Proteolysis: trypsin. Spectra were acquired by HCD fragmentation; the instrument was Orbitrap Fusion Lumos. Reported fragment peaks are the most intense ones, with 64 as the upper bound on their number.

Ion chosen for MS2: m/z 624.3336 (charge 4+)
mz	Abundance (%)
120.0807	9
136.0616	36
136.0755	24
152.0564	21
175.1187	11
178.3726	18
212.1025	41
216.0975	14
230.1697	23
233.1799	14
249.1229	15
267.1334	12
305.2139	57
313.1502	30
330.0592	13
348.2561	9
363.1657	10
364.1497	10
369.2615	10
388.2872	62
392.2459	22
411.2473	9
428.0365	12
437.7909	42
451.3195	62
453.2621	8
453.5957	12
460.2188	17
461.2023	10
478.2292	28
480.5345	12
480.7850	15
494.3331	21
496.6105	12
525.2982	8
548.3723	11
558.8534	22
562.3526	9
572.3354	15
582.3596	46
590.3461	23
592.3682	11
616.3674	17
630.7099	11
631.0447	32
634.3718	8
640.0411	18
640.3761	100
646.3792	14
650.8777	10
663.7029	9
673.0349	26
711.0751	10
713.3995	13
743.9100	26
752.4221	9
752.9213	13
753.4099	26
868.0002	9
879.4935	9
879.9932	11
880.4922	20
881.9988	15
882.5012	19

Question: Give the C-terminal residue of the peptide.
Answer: Phenylalanine, i.e. F.

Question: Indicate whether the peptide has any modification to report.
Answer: Yes. What should be reported: a TMTpro tag on the N-terminus, a TMTpro tag on K1, phosphorylation on S6 and a TMTpro tag on K9.

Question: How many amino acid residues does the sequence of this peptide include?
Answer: 13 amino acid residues.

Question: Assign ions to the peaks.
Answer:
y(2) +TF	267.1334
y(4) +PN	478.2292
b(1)^2+ +[TMTpro]-K[TMTpro]	369.2615
b(2)^2+ +H	437.7909
b(3)^2+ +I	494.3331
b(4)^2+ +E	558.8534
b(5)^2+ +D	616.3674
b(5)^3+	411.2473
b(9)^3+	673.0349
y(2)-H2O	249.1229
y(3)-H2O	363.1657
y(3)-NH3	364.1497
y(4)-H2O	460.2188
y(4)-NH3	461.2023
b(6)-H3PO4^2+	650.8777
b(8)-H3PO4^2+	743.9100
int PNT	313.1502
immonium F	120.0807
tag ion	305.2139

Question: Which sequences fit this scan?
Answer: [TMTpro]-K[TMTpro]HIEDS[Phospho]GEK[TMTpro]PNTF
ID confidence: 99%

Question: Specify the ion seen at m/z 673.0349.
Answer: The ion b(9)^3+ accounts for m/z 673.0349: the first 9 residues (KHIEDSGEK), charge 3+.

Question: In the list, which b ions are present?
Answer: b1, b2, b3, b4, b5 and b9.

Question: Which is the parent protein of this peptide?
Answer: Secretogranin-1 (Chgb, P16014), residues 185 to 197.

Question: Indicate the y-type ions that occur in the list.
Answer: y2 and y4.